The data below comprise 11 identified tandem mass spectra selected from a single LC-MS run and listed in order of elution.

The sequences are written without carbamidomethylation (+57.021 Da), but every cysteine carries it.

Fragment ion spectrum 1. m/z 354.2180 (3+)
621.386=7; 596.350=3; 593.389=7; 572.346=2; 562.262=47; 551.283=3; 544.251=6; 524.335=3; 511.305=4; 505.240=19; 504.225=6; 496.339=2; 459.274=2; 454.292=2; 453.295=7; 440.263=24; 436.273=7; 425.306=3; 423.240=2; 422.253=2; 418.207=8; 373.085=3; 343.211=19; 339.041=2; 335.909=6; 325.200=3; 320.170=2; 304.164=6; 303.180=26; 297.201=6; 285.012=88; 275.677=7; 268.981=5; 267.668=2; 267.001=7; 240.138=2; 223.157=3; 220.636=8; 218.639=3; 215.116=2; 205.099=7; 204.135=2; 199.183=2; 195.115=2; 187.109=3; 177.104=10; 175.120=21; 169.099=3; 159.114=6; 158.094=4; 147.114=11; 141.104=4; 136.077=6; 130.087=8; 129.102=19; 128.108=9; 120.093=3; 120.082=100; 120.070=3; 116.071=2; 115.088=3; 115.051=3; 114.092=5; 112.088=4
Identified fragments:
y(1)	175.120
y(3)	343.211
y(4)	440.263
y(4)^2	220.636
y(5)	511.305
b(4)	453.295
b(5)^2	275.677
b(6)	621.386
y(1)-17	158.094
y(3)-18	325.200
y(4)-18	422.253
y(4)-17	423.240
b(4)-17	436.273
b(4)-17^2	218.639
a(6)	593.389
immonium R-17	112.088
Suggested sequence: KRPAPAPPAR - very high, 99%
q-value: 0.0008; Species: Bombyx mori; Order taken from the database: K1-A4, P8-A9
Apparently also in the isolation window: FGSDAGR [z=2] - b(2) 205.099, y(3) 303.180, y(4) 418.207, y(5) 505.240, y(6) 562.262

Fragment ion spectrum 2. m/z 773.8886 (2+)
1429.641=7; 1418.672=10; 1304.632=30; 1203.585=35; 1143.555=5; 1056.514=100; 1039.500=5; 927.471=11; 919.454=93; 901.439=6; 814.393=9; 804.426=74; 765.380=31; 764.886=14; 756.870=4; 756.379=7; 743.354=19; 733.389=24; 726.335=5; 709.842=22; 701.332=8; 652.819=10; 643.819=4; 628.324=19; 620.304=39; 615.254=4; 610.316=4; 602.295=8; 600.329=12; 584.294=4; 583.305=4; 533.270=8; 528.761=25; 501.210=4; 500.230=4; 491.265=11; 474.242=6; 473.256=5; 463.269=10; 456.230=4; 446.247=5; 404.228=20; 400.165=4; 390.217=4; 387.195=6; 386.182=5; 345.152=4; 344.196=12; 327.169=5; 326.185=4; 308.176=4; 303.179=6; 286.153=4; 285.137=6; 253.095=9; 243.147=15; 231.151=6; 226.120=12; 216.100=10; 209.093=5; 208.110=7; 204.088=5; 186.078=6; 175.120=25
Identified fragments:
y(1)	175.120
y(2)	303.179
y(3)	404.228
y(4)	533.270
y(5)	620.304
y(6)	733.389
y(7)	804.426
y(8)	919.454
y(9)	1056.514
y(9)^2	528.761
y(10)	1203.585
y(10)^2	602.295
y(11)	1304.632
y(11)^2	652.819
y(12)	1418.672
y(12)^2	709.842
b(2)	243.147
b(3)	344.196
b(4)	491.265
b(5)	628.324
b(6)	743.354
b(7)	814.393
b(8)	927.471
b(10)	1143.555
y(2)-17	286.153
y(8)-18	901.439
y(11)-18^2	643.819
y(12)-17^2	701.332
b(2)-17	226.120
b(3)-18	326.185
b(3)-17	327.169
b(4)-18	473.256
b(4)-17	474.242
b(5)-18	610.316
a(4)	463.269
a(5)	600.329
precursor-18^2	764.886
precursor-17^2	765.380
int(NT)	216.100
int(HD)	253.095
int(FH)	285.137
int(TFH)	386.182
int(FHD)	400.165
int(NTFH)	500.230
int(TFHD)	501.210
Suggested sequence: KNTFHDAISETQR - very high, 99%
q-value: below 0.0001; Species: Bombyx mori; Order taken from the database: none

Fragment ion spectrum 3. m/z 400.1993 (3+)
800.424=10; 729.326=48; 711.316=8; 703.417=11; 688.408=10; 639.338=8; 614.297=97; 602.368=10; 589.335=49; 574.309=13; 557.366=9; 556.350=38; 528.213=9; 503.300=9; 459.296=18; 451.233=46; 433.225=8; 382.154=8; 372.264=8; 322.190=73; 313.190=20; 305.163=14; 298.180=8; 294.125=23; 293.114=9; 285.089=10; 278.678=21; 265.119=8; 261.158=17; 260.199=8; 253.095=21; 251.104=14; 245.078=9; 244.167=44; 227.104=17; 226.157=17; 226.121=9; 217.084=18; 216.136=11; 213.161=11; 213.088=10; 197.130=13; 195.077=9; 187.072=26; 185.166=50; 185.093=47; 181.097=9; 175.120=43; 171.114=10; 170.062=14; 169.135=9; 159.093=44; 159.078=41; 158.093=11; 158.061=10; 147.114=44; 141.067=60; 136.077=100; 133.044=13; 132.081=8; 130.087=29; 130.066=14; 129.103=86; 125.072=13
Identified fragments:
y(1)	147.114
y(2)	244.167
y(3)	372.264
y(4)	459.296
y(5)	556.350
y(5)^2	278.678
y(7)	800.424
b(2)	213.088
y(1)-18	129.103
y(1)-17	130.087
y(2)-18	226.157
b(2)-18	195.077
a(2)	185.093
int(PSK)	313.190
int(PWDE)	528.213
immonium W	159.093
Suggested sequence: DPWDEPSKPK - very high, 99%
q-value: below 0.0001; Species: Bombyx mori; Order taken from the database: D1-P2, D4-E5

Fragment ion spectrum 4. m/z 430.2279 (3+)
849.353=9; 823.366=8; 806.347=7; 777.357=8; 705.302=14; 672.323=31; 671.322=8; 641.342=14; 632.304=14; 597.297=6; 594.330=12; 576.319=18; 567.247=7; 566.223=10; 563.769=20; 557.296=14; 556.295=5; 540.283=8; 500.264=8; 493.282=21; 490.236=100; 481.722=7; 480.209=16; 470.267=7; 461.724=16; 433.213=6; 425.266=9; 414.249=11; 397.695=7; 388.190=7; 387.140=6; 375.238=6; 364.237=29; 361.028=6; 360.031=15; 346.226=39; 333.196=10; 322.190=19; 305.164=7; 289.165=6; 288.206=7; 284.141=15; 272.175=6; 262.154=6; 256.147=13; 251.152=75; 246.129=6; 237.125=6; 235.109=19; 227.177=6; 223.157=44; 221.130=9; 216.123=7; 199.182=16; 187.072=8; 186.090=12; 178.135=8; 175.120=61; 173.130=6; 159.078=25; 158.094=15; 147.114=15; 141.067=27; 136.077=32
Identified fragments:
y(1)	175.120
y(2)	288.206
y(3)	425.266
y(5)	641.342
b(4)	388.190
y(1)-17	158.094
Suggested sequence: SGKDFLTDHLR - high, 90%
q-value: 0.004; Order taken from the database: S1-D4, F5-L6, T7-D8

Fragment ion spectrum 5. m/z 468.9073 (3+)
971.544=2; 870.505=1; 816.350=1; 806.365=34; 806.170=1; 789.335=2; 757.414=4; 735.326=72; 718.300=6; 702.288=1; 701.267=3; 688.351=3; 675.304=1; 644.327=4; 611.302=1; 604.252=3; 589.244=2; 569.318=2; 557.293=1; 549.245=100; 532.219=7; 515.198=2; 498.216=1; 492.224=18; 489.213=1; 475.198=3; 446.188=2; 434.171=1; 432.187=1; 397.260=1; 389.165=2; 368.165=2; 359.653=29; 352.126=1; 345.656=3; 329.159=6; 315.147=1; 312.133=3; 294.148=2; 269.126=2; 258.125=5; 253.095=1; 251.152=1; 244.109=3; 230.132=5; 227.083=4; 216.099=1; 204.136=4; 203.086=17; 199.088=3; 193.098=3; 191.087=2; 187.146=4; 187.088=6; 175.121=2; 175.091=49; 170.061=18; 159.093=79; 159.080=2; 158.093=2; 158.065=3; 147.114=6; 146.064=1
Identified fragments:
y(1)	147.114
y(3)	397.260
y(4)	557.293
y(5)	644.327
y(6)	757.414
y(7)	870.505
y(8)	971.544
b(4)	434.171
a(2)	191.087
Suggested sequence: MSSQTLLSCHLK - high, 90%
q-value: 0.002; Species: Bombyx mori; Order taken from the database: M1-Q4, H10-L11

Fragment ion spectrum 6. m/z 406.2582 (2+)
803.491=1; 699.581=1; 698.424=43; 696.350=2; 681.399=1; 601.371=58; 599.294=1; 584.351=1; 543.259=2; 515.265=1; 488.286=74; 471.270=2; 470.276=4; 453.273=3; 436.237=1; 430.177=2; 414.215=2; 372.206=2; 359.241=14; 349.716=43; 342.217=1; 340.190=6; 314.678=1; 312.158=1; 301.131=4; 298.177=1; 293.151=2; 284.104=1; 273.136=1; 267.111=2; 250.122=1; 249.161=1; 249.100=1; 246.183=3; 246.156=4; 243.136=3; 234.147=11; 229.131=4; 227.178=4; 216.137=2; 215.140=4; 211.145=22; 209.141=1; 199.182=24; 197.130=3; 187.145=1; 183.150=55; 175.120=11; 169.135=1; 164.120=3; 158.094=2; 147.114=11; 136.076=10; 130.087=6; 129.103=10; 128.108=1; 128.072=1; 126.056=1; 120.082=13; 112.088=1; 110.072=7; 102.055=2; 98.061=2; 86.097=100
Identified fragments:
y(1)	175.120
y(2)	246.156
y(3)	359.241
y(4)	488.286
y(5)	601.371
y(6)	698.424
y(6)^2	349.716
b(2)	211.145
b(4)	453.273
y(1)-17	158.094
y(2)-17	229.131
y(3)-17	342.217
y(4)-18	470.276
y(6)-17	681.399
a(2)	183.150
int(IE-28)	215.140
int(IE)	243.136
int(PIE)	340.190
immonium L/I	86.097
immonium E	102.055
immonium R-17	112.088
Suggested sequence: IPIEIAR - very high, 99%
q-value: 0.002; Species: Bombyx mori; Order taken from the database: none

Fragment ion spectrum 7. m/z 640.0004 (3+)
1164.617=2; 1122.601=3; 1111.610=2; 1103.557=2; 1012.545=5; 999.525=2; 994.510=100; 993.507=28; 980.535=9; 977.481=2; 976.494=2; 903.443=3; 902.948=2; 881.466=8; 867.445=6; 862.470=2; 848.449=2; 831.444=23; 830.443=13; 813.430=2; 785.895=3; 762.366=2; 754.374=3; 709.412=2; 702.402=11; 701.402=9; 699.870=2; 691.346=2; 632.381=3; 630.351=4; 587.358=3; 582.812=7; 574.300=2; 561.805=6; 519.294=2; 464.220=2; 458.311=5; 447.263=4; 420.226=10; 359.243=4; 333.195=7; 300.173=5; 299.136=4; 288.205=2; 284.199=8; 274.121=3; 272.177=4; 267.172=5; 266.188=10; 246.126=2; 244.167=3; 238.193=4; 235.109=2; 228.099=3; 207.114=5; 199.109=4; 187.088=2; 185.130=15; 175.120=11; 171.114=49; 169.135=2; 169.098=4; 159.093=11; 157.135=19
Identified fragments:
y(2)	333.195
y(3)	420.226
y(4)	519.294
y(5)	632.381
y(7)	862.470
y(8)	999.525
y(12)^2	699.870
y(14)^2	785.895
y(15)^2	867.445
y(16)^2	902.948
b(2)	185.130
b(13)-18^2	691.346
a(2)	157.135
immonium W	159.093
y(16)^2 M+1	903.443
Suggested sequence: IAYGDGVDKHTELVSWK - very high, 99%
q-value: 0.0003; Order taken from the database: G4-D5, G6-K9, T11-E12, W16-K17

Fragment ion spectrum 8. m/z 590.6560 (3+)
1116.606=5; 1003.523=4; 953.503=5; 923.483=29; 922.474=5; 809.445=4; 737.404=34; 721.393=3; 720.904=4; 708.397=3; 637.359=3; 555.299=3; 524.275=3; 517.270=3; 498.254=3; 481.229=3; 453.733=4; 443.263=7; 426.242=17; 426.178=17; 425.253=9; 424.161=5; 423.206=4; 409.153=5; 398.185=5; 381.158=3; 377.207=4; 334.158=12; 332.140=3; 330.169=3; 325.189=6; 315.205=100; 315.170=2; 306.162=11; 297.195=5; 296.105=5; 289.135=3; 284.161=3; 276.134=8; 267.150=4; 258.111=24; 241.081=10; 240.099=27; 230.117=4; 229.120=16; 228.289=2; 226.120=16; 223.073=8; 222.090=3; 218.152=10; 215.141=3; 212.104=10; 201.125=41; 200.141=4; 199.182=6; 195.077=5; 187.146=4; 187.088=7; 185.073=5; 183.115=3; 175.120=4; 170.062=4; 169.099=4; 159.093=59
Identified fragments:
y(3)	377.207
y(4)	524.275
y(5)	637.359
y(6)	708.397
y(7)	809.445
y(9)	1003.523
y(10)	1116.606
y(13)^2	720.904
b(2)	229.120
b(3)	330.169
a(2)	201.125
Suggested sequence: DLTPQVLGHTALFTEK - high, 90%
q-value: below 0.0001; Species: Bombyx mori; Order taken from the database: D1-L2, P4-V6, G8-H9, T14-K16

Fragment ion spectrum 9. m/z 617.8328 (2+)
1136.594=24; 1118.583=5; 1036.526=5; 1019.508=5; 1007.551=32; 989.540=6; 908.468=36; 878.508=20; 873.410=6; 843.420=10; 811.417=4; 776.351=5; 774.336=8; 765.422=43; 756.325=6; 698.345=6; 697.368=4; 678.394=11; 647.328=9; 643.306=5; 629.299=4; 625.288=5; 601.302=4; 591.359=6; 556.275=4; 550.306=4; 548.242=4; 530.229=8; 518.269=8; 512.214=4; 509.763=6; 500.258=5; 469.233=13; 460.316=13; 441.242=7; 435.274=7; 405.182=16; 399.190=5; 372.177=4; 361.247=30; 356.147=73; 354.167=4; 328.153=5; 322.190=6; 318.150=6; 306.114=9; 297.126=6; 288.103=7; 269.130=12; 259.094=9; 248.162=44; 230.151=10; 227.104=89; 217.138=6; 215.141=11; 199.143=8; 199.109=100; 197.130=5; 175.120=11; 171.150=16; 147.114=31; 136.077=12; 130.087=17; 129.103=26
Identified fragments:
y(1)	175.120
y(2)	322.190
y(3)	435.274
y(4)	550.306
y(5)	697.368
y(6)	811.417
y(7)	908.468
y(8)	1036.526
b(2)	199.143
y(8)-17	1019.508
y(8)-18^2	509.763
y(9)-17	1118.583
a(2)	171.150
Suggested sequence: VVQPNFDLFR - high, 90%
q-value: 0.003; Species: Bombyx mori; Order taken from the database: none

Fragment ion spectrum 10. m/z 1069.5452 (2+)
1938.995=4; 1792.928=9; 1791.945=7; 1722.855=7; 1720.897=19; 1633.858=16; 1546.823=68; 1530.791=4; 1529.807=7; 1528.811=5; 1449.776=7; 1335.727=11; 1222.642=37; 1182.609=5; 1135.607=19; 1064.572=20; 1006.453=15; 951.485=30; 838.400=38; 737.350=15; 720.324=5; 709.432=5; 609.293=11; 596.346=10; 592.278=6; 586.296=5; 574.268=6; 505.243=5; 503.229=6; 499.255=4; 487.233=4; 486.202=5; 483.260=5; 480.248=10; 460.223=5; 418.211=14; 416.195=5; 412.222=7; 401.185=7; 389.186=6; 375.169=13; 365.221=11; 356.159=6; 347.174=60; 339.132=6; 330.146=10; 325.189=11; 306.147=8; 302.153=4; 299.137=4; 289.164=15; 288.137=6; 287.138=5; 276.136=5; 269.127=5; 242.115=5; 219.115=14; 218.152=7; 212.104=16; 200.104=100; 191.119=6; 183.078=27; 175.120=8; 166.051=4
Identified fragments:
y(2)	218.152
y(3)	365.221
y(4)	480.248
y(5)	609.293
y(6)	737.350
y(7)	838.400
y(8)	951.485
y(9)	1064.572
y(10)	1135.607
y(11)	1222.642
y(12)	1335.727
y(13)	1449.776
y(14)	1546.823
y(15)	1633.858
y(16)	1720.897
y(18)	1938.995
b(2)	200.104
b(3)	347.174
b(4)	418.211
b(5)	505.243
b(6)	592.278
b(15)	1529.807
y(6)-17	720.324
y(14)-18	1528.811
b(2)-17	183.078
b(3)-17	330.146
b(4)-17	401.185
b(5)-18	487.233
b(6)-18	574.268
int(FA-28)	191.119
int(PN)	212.104
int(FA)	219.115
int(QF)	276.136
int(FAS-18)	288.137
int(SPN)	299.137
int(FAS)	306.147
int(PNL)	325.189
int(SPNL)	412.222
int(PNLSA)	483.260
int(PNLSAL)	596.346
Suggested sequence: AQFASSPNLSALLTQEDFAK - very high, 99%
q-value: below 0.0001; Species: Bombyx mori; Order taken from the database: A1-Q2, A19-K20

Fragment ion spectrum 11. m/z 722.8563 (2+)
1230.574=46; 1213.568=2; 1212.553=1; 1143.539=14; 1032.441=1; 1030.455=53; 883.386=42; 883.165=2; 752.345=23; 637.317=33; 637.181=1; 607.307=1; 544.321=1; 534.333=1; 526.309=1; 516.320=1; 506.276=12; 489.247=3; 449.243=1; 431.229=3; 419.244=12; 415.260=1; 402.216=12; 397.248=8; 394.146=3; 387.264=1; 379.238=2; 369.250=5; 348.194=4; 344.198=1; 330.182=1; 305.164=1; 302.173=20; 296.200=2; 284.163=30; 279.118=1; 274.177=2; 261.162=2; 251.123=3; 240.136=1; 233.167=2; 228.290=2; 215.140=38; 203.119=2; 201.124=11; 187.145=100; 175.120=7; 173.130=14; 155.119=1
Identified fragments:
y(1)	175.120
y(3)	419.244
y(4)	506.276
y(5)	637.317
y(6)	752.345
y(7)	883.386
y(8)	1030.455
y(9)	1143.539
y(10)	1230.574
b(2)	215.140
b(3)	302.173
b(4)	415.260
y(2)-17	305.164
y(3)-17	402.216
y(4)-17	489.247
y(10)-18	1212.553
b(3)-18	284.163
b(4)-18	397.248
b(5)-18	544.321
a(2)	187.145
a(3)	274.177
a(4)	387.264
int(LS-28)	173.130
int(LS)	201.124
int(LF-28)	233.167
int(FM-28)	251.123
int(LF)	261.162
int(FM)	279.118
int(SLF-18)	330.182
int(SLF)	348.194
int(FMD)	394.146
Suggested sequence: TLSLFMDMSPFR - very high, 99%
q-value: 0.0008; Order taken from the database: T1-L2, P10-F11

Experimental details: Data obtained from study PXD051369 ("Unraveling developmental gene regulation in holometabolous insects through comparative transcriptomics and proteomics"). Species of origin: Bombyx mori. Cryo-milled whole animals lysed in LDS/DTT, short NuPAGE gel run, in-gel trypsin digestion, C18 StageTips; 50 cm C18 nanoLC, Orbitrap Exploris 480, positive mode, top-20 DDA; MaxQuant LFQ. Digestion: trypsin. The instrument was Orbitrap Exploris 480, and the fragmentation method was HCD.